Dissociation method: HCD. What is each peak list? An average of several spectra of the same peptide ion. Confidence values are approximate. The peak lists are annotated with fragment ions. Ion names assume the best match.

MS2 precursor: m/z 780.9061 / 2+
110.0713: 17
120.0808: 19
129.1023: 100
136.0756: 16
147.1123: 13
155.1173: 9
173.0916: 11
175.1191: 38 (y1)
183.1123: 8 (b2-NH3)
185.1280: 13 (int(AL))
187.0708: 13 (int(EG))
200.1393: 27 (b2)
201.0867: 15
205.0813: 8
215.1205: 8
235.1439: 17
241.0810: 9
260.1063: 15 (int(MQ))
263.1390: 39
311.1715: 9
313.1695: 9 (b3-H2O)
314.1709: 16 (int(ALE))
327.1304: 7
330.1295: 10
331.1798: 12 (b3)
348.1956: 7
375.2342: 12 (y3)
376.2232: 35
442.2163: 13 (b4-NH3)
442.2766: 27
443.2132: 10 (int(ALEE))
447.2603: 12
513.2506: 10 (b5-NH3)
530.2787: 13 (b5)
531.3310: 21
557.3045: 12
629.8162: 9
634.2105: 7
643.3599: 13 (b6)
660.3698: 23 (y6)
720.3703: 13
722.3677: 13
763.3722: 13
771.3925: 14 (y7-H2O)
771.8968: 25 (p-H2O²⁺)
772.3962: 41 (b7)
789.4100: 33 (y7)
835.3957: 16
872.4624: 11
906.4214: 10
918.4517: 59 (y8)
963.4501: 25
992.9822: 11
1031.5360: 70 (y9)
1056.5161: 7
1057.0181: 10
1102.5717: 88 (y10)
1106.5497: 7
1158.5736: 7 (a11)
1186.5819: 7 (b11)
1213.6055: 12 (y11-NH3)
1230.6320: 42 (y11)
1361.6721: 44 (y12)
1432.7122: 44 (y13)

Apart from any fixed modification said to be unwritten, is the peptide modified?
No, nothing to report.

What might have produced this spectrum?
* KAMQALEEEGVVTR 99%